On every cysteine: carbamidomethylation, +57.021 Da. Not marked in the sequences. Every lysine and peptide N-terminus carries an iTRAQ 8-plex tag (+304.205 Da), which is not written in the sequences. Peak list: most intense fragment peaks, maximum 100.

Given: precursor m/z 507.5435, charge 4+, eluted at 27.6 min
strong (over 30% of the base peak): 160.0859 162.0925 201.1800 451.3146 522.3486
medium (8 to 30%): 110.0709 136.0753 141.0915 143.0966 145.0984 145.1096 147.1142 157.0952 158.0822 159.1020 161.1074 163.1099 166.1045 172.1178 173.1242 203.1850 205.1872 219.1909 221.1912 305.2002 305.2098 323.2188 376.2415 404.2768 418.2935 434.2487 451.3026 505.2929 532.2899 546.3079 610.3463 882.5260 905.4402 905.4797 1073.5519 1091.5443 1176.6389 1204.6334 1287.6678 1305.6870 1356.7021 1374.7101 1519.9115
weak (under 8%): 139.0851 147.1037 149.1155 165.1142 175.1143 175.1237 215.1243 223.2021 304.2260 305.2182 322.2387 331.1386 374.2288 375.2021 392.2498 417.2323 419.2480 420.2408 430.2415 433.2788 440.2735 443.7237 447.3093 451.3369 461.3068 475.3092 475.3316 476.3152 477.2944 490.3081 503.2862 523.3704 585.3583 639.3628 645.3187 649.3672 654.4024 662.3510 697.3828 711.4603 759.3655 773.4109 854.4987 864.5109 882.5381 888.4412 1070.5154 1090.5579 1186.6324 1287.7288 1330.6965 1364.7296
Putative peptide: EAERDVSLTSLAK
Confidence in the match: secure
Other candidates: none close
Monoisotopic mass: 2026.1520 Da
Error: -3.5 ppm
Bond coverage: 8 of 12
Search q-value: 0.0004
Protein match: Gem (Nuclear organelle) associated protein 4 (Gemin4, Q6P6L6)
Location: 295-307
Protein's organism: Mus musculus
Order not shown by the fragments: E3-D5, V6-S7, S10-L11
Fragment matches: 305.2098 [intact tag]; 434.2487 [b1]; 451.3146 [y1]; 477.2944 [a2]; 503.2862 [precursor-NH3(4+)]; 505.2929 [b2]; 522.3486 [y2]; 610.3463 [y9-H2O(2+)]; 773.4109 [b4-NH3]; 888.4412 [b5-NH3]; 905.4402 [b5]; 1073.5519 [b7-H2O]; 1091.5443 [b7]; 1176.6389 [a8]; 1186.6324 [b8-H2O]; 1204.6334 [b8]; 1287.6678 [b9-H2O]; 1305.6870 [b9]; 1374.7101 [b10-H2O]

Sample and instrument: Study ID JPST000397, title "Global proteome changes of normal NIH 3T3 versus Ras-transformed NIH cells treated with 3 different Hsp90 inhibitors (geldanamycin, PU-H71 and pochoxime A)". Source species: Mus musculus. Conditions of this sample: material: cultured fibroblast cells; time: 24 h treatment; medium: DMEM with 10% fetal bovine serum; mixed in run: normal NIH-3T3 and Ras-transformed NIH-3T3 cells treated with vehicle (DMSO), geldanamycin, PU-H71 or pochoxime A. Protease used: trypsin. Instrument | TripleTOF 5600.